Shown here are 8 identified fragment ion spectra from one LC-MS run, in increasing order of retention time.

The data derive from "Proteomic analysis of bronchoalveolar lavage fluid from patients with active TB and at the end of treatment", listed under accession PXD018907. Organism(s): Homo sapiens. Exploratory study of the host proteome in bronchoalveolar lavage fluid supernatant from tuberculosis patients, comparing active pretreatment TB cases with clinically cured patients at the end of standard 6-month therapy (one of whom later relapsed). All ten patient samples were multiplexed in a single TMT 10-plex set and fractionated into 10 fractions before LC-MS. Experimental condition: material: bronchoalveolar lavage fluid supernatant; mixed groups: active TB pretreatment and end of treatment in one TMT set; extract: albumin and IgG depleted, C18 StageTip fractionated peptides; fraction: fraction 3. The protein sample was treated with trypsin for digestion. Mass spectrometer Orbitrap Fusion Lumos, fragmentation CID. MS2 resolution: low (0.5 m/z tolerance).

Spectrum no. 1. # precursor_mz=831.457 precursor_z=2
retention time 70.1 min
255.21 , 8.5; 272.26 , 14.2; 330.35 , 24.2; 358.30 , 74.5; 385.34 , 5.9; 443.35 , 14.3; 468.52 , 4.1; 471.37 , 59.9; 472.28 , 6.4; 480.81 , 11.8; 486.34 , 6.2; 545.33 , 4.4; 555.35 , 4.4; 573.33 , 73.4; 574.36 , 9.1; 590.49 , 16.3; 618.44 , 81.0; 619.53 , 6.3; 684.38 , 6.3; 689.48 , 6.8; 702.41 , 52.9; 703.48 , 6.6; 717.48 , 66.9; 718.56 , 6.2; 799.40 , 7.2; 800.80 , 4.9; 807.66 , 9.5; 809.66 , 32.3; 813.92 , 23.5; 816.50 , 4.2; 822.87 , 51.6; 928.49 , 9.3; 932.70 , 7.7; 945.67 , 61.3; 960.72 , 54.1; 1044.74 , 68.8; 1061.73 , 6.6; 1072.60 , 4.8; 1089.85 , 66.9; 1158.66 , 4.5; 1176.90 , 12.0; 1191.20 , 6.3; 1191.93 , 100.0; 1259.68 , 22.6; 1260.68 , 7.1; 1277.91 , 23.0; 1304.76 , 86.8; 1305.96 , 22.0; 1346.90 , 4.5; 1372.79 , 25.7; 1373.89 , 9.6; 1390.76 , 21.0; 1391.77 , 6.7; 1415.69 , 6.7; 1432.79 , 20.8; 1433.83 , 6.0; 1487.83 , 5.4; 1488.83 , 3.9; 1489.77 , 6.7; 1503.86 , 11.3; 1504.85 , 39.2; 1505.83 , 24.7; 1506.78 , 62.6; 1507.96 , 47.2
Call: [TMT6plex]-QLFVNEESTIPR
Certainty: almost certain, 99%
Modified residues: a TMT 6/10/11-plex tag on the N-terminus; Elemental formula: C71[13C]4H121N18[15N]O23; Bond coverage: 10 of 11; Protein match: Polymeric immunoglobulin receptor (PIGR, P01833); Position in protein: 343-354; Neutral mass: 1660.899 Da
Explained peaks:
| m/z | ion |
|---|---|
| 272.26 | y2 |
| 385.34 | y3 |
| 486.34 | y4 |
| 573.33 | y5 |
| 702.41 | y6 |
| 945.67 | y8 |
| 1044.74 | y9 |
| 1191.93 | y10 |
| 1304.76 | y11 |
| 358.30 | b1 |
| 471.37 | b2 |
| 618.44 | b3 |
| 717.48 | b4 |
| 960.72 | b6 |
| 1089.85 | b7 |
| 1176.90 | b8 |
| 1277.91 | b9 |
| 1390.76 | b10 |
| 1487.83 | b11 |
| 255.21 | y2-NH3 |
| 468.52 | y4-H2O |
| 555.35 | y5-H2O |
| 684.38 | y6-H2O |
| 928.49 | y8-NH3 |
| 1072.60 | b7-NH3 |
| 1158.66 | b8-H2O |
| 1259.68 | b9-H2O |
| 1372.79 | b10-H2O |
| 330.35 | a1 |
| 443.35 | a2 |
| 590.49 | a3 |
| 689.48 | a4 |
| 932.70 | a6 |
| 1061.73 | a7 |
| 822.87 | p-H2O(2+) |
| 472.28 | b2 13C |
| 574.36 | y5 13C |
| 619.53 | b3 13C |
| 703.48 | y6 13C |
| 718.56 | b4 13C |
| 1305.96 | y11 13C |
| 1373.89 | b10-H2O 13C |
| 1391.77 | b10 13C |
| 1488.83 | b11 13C |

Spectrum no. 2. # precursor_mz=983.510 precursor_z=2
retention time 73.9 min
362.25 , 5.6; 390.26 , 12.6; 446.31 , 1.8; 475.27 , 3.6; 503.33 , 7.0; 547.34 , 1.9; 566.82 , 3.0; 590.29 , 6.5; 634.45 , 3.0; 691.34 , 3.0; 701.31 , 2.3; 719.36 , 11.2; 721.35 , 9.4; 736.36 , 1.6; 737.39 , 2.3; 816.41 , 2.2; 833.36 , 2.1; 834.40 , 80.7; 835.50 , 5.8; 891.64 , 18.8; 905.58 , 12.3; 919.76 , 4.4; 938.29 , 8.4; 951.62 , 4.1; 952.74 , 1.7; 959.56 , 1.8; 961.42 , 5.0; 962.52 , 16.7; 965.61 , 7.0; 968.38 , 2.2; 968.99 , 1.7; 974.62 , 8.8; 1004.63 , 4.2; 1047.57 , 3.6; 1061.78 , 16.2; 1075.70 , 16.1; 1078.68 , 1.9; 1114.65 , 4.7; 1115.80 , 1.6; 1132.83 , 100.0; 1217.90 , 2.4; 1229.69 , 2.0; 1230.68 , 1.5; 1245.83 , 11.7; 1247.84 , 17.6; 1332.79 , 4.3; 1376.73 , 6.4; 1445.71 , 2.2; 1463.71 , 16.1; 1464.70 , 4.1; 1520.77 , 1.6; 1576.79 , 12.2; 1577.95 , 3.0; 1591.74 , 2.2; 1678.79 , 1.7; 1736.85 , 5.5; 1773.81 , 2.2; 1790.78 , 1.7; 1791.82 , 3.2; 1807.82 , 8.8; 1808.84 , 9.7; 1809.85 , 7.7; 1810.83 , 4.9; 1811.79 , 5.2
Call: [TMT6plex]-C[Carbamidomethyl]LSEDAGLGISSTASLR
Certainty: almost certain, 99%
Modified residues: a TMT 6/10/11-plex tag on the N-terminus and carbamidomethylation on C1; Elemental formula: C78[13C]4H141N22[15N]O30S; Bond coverage: 15 of 16; Neutral mass: 1965.005 Da
Explained peaks:
| m/z | ion |
|---|---|
| 446.31 | y4 |
| 547.34 | y5 |
| 634.45 | y6 |
| 721.35 | y7 |
| 891.64 | y9 |
| 1004.63 | y10 |
| 1061.78 | y11 |
| 1132.83 | y12 |
| 1247.84 | y13 |
| 1376.73 | y14 |
| 1463.71 | y15 |
| 1576.79 | y16 |
| 390.26 | b1 |
| 503.33 | b2 |
| 590.29 | b3 |
| 719.36 | b4 |
| 905.58 | b6 |
| 962.52 | b7 |
| 1075.70 | b8 |
| 1245.83 | b10 |
| 1332.79 | b11 |
| 1520.77 | b13 |
| 1591.74 | b14 |
| 1678.79 | b15 |
| 1791.82 | b16 |
| 1229.69 | y13-H2O |
| 1445.71 | y15-H2O |
| 701.31 | b4-H2O |
| 1773.81 | b16-H2O |
| 362.25 | a1 |
| 475.27 | a2 |
| 691.34 | a4 |
| 1047.57 | a8 |
| 834.40 | b5 or y8 |
| 974.62 | p-H2O(2+) |
| 1464.70 | y15 13C |
| 1577.95 | y16 13C |

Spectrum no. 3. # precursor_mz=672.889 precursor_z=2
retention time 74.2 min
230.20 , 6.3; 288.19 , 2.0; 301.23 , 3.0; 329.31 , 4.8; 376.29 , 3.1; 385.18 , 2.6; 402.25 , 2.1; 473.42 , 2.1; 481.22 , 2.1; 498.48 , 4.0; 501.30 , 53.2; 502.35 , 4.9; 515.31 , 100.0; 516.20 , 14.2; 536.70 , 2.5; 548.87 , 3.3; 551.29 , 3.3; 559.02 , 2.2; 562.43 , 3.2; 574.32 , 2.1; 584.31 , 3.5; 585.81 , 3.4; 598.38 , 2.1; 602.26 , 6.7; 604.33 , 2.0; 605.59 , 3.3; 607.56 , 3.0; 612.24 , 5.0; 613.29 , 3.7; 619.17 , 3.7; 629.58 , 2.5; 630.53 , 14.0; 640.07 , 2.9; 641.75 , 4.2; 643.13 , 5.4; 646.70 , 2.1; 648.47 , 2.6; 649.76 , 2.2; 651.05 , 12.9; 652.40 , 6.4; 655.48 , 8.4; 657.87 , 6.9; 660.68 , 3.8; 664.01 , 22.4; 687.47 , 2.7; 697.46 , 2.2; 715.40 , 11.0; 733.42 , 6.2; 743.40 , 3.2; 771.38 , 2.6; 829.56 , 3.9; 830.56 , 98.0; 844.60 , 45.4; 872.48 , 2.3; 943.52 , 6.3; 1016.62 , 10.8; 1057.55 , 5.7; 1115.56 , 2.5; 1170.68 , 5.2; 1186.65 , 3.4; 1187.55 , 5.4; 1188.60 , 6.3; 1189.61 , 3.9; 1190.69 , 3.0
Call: [TMT6plex]-VGDTLN[Deamidated]LNLR
Certainty: almost certain, 99%
Modified residues: a TMT 6/10/11-plex tag on the N-terminus and deamidation on N6; Elemental formula: C55[13C]4H102N15[15N]O19; Bond coverage: 8 of 9; Neutral mass: 1343.763 Da
Explained peaks:
| m/z | ion |
|---|---|
| 288.19 | y2 |
| 402.25 | y3 |
| 515.31 | y4 |
| 630.53 | y5 |
| 743.40 | y6 |
| 844.60 | y7 |
| 1016.62 | y9 |
| 329.31 | b1 |
| 501.30 | b3 |
| 602.26 | b4 |
| 715.40 | b5 |
| 830.56 | b6 |
| 943.52 | b7 |
| 1057.55 | b8 |
| 1170.68 | b9 |
| 584.31 | b4-H2O |
| 697.46 | b5-H2O |
| 301.23 | a1 |
| 574.32 | a4 |
| 687.47 | a5 |
| 664.01 | p-H2O(2+) |
| 502.35 | b3 13C |
| 516.20 | y4 13C |

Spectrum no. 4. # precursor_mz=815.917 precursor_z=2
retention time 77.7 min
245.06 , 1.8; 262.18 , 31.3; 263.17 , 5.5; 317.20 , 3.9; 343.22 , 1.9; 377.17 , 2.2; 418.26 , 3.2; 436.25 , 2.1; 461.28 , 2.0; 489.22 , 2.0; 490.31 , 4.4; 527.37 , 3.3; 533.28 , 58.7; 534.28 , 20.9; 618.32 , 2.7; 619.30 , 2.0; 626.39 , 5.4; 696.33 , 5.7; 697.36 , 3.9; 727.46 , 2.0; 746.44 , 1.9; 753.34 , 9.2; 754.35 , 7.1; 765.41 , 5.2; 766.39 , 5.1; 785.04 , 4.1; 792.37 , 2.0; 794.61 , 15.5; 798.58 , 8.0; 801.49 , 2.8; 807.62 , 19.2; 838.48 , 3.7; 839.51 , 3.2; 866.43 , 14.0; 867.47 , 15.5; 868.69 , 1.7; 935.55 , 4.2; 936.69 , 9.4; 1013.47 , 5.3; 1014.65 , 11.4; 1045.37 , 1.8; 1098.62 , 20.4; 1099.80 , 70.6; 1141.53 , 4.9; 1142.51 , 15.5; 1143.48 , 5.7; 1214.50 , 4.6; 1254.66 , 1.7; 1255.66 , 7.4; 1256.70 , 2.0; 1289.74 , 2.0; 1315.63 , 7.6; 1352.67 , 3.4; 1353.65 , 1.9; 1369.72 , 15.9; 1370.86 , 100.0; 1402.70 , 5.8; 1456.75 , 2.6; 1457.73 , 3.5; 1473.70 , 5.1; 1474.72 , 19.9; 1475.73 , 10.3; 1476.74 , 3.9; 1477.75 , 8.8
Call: [TMT6plex]-STDYGIFQIN[Deamidated]SR
Certainty: almost certain, 98%
Modified residues: a TMT 6/10/11-plex tag on the N-terminus and deamidation on N10; Elemental formula: C69[13C]4H112N17[15N]O24; Bond coverage: 11 of 11; Protein match: Lysozyme C (LYZ, P61626); Position in protein: 69-80; Neutral mass: 1629.819 Da
Explained peaks:
| m/z | ion |
|---|---|
| 262.18 | y2 |
| 377.17 | y3 |
| 490.31 | y4 |
| 618.32 | y5 |
| 765.41 | y6 |
| 935.55 | y8 |
| 1098.62 | y9 |
| 317.20 | b1 |
| 418.26 | b2 |
| 533.28 | b3 |
| 696.33 | b4 |
| 753.34 | b5 |
| 866.43 | b6 |
| 1013.47 | b7 |
| 1141.53 | b8 |
| 1254.66 | b9 |
| 1369.72 | b10 |
| 1456.75 | b11 |
| 1352.67 | b10-NH3 |
| 838.48 | a6 |
| 534.28 | b3 13C |
| 1353.65 | b10-NH3 13C |

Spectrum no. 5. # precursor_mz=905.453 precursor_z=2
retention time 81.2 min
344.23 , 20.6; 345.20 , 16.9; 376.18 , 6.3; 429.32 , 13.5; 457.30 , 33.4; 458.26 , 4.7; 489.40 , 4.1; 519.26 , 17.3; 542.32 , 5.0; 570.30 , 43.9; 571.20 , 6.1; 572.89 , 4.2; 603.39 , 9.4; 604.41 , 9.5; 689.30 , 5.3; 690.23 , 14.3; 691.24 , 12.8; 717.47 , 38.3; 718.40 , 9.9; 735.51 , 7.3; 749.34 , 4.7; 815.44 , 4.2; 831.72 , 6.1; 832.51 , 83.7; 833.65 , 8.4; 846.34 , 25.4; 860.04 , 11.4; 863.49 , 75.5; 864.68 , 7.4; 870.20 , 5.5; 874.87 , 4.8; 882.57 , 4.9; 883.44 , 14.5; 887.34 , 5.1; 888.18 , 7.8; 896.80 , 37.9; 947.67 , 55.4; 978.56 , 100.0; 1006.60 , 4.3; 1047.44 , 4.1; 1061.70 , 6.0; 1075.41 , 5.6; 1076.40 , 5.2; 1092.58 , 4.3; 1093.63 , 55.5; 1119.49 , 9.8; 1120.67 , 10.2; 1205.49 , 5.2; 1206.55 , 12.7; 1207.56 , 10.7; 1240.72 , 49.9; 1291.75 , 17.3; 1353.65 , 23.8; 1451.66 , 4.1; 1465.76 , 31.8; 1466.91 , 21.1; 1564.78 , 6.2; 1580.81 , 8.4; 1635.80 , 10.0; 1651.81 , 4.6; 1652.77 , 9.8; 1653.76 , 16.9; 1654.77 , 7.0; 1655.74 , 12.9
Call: [TMT6plex]-NLLFN[Deamidated]DNTEC[Carbamidomethyl]LAR
Certainty: almost certain, 99%
Modified residues: a TMT 6/10/11-plex tag on the N-terminus, deamidation on N5 and carbamidomethylation on C10; Elemental formula: C74[13C]4H125N20[15N]O26S; Bond coverage: 11 of 12; Protein match: Lactotransferrin (LTF, P02788); Position in protein: 659-671; Neutral mass: 1808.891 Da
Explained peaks:
| m/z | ion |
|---|---|
| 519.26 | y4 |
| 749.34 | y6 |
| 863.49 | y7 |
| 978.56 | y8 |
| 1093.63 | y9 |
| 1240.72 | y10 |
| 1353.65 | y11 |
| 344.23 | b1 |
| 457.30 | b2 |
| 570.30 | b3 |
| 717.47 | b4 |
| 832.51 | b5 |
| 947.67 | b6 |
| 1061.70 | b7 |
| 1291.75 | b9 |
| 1451.66 | b10 |
| 1564.78 | b11 |
| 1635.80 | b12 |
| 846.34 | y7-NH3 |
| 1075.41 | y9-H2O |
| 815.44 | b5-NH3 |
| 429.32 | a2 |
| 542.32 | a3 |
| 896.80 | p-H2O(2+) |
| 458.26 | b2 13C |
| 571.20 | b3 13C |
| 718.40 | b4 13C |
| 833.65 | b5 13C |
| 864.68 | y7 13C |

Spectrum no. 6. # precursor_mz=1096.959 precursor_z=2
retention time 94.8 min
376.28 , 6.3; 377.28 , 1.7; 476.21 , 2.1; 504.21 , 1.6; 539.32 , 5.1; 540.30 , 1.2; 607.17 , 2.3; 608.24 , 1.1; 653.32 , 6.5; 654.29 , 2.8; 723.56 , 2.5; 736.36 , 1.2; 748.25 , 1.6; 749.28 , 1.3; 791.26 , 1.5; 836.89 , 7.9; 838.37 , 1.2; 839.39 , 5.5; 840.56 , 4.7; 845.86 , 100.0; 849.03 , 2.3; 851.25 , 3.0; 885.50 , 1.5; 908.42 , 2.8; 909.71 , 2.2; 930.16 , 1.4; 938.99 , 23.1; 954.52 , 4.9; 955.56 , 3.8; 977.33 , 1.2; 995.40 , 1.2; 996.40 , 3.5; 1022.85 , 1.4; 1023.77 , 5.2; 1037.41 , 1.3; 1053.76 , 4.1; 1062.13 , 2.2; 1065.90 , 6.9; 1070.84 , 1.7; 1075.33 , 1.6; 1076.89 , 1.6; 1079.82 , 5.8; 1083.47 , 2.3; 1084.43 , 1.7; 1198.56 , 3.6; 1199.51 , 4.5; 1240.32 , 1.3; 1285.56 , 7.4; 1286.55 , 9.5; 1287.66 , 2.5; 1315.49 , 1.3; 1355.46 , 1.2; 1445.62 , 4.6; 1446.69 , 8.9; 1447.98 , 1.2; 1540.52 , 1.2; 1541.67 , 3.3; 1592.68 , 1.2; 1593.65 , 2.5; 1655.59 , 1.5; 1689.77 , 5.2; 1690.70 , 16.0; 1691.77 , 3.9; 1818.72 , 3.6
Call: DSDWPFC[Carbamidomethyl]SDEDWNYK[TMT6plex]
Certainty: almost certain, 99%
Modified residues: carbamidomethylation on C7 and a TMT 6/10/11-plex tag on K15; Elemental formula: C95[13C]4H130N21[15N]O33S; Bond coverage: 10 of 14; Protein match: Fibrinogen alpha chain (FGA, P02671); Position in protein: 49-63; Neutral mass: 2191.903 Da
Explained peaks:
| m/z | ion |
|---|---|
| 376.28 | y1 |
| 539.32 | y2 |
| 653.32 | y3 |
| 839.39 | y4 |
| 954.52 | y5 |
| 1083.47 | y6 |
| 1198.56 | y7 |
| 1285.56 | y8 |
| 1445.62 | y9 |
| 723.56 | y9(2+) |
| 1689.77 | y11 |
| 845.86 | y11(2+) |
| 504.21 | b4 |
| 748.25 | b6 |
| 908.42 | b7 |
| 995.40 | b8 |
| 1540.52 | b12 |
| 977.33 | b8-H2O |
| 476.21 | a4 |
| 377.28 | y1 13C |
| 540.30 | y2 13C |
| 654.29 | y3 13C |
| 955.56 | y5 13C |
| 1084.43 | y6 13C |

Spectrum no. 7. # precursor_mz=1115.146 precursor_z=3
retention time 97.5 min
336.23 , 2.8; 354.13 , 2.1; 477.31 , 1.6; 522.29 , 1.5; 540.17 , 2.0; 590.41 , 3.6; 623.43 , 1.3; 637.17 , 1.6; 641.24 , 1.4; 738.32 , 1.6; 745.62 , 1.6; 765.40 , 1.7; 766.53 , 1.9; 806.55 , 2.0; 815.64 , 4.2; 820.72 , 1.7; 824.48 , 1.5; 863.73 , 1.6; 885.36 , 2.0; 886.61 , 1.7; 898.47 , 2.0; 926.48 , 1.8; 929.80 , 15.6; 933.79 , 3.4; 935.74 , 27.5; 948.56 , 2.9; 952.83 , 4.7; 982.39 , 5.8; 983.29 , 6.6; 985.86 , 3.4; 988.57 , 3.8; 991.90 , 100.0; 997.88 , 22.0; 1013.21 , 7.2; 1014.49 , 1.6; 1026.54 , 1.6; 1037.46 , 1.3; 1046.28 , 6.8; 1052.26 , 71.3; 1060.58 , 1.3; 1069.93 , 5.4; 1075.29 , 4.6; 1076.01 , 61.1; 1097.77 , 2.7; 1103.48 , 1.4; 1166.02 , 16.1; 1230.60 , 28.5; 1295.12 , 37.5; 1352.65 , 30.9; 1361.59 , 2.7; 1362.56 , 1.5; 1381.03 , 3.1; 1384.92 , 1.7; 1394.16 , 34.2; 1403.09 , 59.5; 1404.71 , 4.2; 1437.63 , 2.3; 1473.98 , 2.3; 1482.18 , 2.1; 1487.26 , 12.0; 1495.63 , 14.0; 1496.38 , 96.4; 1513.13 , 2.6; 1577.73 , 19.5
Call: [TMT6plex]-YQEDTC[Carbamidomethyl]YGDAGSAFAVHDLEEDTWYAT
Certainty: highly likely, 90%
Modified residues: a TMT 6/10/11-plex tag on the N-terminus and carbamidomethylation on C6; Elemental formula: C144[13C]4H204N33[15N]O53S; Bond coverage: 4 of 26; Protein match: Haptoglobin (HP, P00738); Position in protein: 346-372; Neutral mass: 3342.416 Da
Explained peaks:
| m/z | ion |
|---|---|
| 354.13 | y3 |
| 540.17 | y4 |
| 885.36 | y7 |
| 991.90 | y18(2+) |
| 1403.09 | b23(2+) |
| 1495.63 | b24(2+) |
| 336.23 | y3-H2O |

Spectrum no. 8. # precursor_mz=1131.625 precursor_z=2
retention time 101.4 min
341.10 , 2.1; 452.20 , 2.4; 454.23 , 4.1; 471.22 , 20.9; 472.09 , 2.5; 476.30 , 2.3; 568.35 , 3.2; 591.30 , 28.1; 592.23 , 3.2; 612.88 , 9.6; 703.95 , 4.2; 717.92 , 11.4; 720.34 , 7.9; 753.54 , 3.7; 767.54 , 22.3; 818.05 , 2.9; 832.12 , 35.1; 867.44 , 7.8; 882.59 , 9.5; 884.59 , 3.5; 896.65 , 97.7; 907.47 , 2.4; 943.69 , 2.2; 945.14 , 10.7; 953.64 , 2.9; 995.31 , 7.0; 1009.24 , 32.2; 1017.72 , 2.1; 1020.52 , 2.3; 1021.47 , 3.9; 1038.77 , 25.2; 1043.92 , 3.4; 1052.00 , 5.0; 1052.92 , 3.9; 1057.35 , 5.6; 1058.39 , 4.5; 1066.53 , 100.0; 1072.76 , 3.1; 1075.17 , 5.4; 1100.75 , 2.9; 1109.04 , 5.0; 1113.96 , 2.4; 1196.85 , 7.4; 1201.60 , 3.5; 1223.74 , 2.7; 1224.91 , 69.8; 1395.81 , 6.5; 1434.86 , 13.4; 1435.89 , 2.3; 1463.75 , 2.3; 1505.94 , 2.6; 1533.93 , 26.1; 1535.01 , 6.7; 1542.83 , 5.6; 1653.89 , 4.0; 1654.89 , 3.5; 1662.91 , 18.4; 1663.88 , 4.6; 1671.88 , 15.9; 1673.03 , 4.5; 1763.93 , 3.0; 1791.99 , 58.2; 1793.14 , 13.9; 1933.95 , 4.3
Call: [TMT6plex]-VFDEFK[TMT6plex]PLVEEPQNL
Certainty: almost certain, 99%
Modified residues: a TMT 6/10/11-plex tag on the N-terminus and a TMT 6/10/11-plex tag on K6; Elemental formula: C100[13C]8H166N20[15N]2O30; Bond coverage: 13 of 14; Protein match: Albumin (ALB, P02768); Position in protein: 397-411; Neutral mass: 2261.235 Da
Explained peaks:
| m/z | ion |
|---|---|
| 471.22 | y4 |
| 1395.81 | y10 |
| 1542.83 | y11 |
| 1671.88 | y12 |
| 1933.95 | y14 |
| 476.30 | b2 |
| 591.30 | b3 |
| 720.34 | b4 |
| 867.44 | b5 |
| 1224.91 | b6 |
| 1434.86 | b8 |
| 717.92 | b8(2+) |
| 1533.93 | b9 |
| 767.54 | b9(2+) |
| 1662.91 | b10 |
| 832.12 | b10(2+) |
| 1791.99 | b11 |
| 896.65 | b11(2+) |
| 945.14 | b12(2+) |
| 1009.24 | b13(2+) |
| 1066.53 | b14(2+) |
| 454.23 | y4-NH3 |
| 1020.52 | y9-H2O |
| 1021.47 | y9-NH3 |
| 1653.89 | y12-H2O |
| 1505.94 | a9 |
| 1763.93 | a11 |
| 472.09 | y4 13C |
| 592.23 | b3 13C |
| 1435.89 | b8 13C |
| 1535.01 | b9 13C |
| 1663.88 | b10 13C |
| 1673.03 | y12 13C |
| 1793.14 | b11 13C |